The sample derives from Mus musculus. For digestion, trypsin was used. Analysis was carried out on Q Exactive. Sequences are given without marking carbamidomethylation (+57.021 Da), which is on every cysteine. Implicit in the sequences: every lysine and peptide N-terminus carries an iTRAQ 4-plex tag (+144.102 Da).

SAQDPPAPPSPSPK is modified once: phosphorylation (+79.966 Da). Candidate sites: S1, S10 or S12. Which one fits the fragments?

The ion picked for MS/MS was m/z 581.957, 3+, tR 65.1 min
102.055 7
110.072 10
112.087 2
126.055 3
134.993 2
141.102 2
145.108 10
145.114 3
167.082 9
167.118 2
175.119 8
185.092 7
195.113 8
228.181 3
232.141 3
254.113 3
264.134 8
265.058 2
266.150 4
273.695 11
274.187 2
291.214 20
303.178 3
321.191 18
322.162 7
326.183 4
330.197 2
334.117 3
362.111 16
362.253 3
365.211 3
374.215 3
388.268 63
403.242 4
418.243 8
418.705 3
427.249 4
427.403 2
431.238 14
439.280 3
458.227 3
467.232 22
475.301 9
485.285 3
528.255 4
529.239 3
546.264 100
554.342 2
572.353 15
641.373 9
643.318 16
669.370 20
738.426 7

Modification at S10 explains y3 at 475.301 and y4 at 572.353; modification at S12 does not. A fit to y7²⁺ at 467.232, b4 at 546.264 and b5 at 643.318 is obtained with S10 and not with S1. SAQDPPAPPS[Phospho]PSPK, with S10 as the site.

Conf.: very strong
Identified fragments: 145.108: whole tag | 167.082: int. PS-H2O | 167.118: int. PP-CO | 185.092: int. PS | 195.113: int. PP | 232.141: b1 | 265.058: int. PS[Phospho] | 266.150: int. PPA | 274.187: y1-NH3 | 291.214: y1 | 303.178: b2 | 321.191: y5-H3PO4²⁺ | 362.111: int. PPS[Phospho] | 388.268: y2 | 403.242: a3 | 418.243: y7-H3PO4²⁺ | 418.705: y6²⁺ | 431.238: b3 | 458.227: y7-H2O²⁺ | 467.232: y7²⁺ | 475.301: y3 | 528.255: b4-H2O | 529.239: b4-NH3 | 546.264: b4 | 554.342: y4-H2O | 572.353: y4 | 641.373: y5-H3PO4 | 643.318: b5 | 738.426: y6-H3PO4